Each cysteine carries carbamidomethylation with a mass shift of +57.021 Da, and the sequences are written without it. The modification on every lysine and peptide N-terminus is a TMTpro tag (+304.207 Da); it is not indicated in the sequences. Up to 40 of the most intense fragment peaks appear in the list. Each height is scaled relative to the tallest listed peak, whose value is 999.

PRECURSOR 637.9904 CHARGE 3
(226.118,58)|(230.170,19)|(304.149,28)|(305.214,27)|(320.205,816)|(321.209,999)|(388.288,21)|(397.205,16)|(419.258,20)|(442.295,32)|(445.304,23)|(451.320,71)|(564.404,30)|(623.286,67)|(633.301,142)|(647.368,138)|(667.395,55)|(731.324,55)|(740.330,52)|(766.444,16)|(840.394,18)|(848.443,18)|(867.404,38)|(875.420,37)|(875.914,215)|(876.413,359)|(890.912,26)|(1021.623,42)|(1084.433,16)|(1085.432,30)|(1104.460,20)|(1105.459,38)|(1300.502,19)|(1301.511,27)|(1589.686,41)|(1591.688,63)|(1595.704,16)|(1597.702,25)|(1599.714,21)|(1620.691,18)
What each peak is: 451.320 is y1; 667.395 is y3; 633.301 is y8++; 419.258 is b1; 647.368 is b3; 848.443 is b5; 305.214 is tag ion
Interpretation: NIDSNPYDTDK with a sodium ion in place of a proton (+21.982 Da) (unlocalised)
Probability: 40%
Also possible: other (confidence 60%)

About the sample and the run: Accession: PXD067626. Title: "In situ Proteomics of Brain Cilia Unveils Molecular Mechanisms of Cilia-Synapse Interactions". The sample comes from Mus musculus. Recorded for this sample: extract: streptavidin-enriched biotinylated proteins; fraction: fraction 3. The proteins were cleaved with trypsin. Fragmented by HCD.